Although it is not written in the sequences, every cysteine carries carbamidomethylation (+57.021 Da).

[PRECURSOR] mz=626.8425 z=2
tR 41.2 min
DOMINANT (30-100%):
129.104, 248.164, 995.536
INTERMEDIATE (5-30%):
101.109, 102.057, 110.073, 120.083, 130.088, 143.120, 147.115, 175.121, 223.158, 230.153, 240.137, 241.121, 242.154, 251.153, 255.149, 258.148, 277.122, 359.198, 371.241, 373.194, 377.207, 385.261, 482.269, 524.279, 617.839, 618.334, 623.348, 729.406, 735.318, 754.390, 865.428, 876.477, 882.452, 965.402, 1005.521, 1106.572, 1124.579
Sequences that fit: {"KELQMVFETK": "99%"}
Elemental formula: C56H93N13O17S
Precursor error: +13.7 ppm
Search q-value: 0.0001
Species: Carnobacterium maltaromaticum
Precursor neutral mass: 1251.670 Da
Assigned peaks: 101.109: a1; 102.057: Imm-E; 120.083: Imm-F; 129.104: y1-H2O; 130.088: y1-NH3; 147.115: y1; 230.153: a2; 240.137: b2-H2O; 241.121: b2-NH3; 242.154: LQ internal; 248.164: y2; 258.148: b2; 277.122: FE internal; 359.198: y3-H2O; 373.194: LQM internal; 377.207: y3; 482.269: b4-NH3; 524.279: y4; 617.839: parent-H2O^2; 618.334: parent-NH3^2; 623.348: y5; 729.406: b6; 754.390: y6; 865.428: y7-NH3; 876.477: b7; 882.452: y7; 995.536: y8; 1005.521: b8; 1106.572: b9; 1124.579: y9

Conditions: Experimental condition: material: bacterial cells; medium: meat simulation medium; time: exponential growth phase. Proteins were digested with trypsin. Instrument used: Q Exactive HF-X. Fragmentation used: HCD.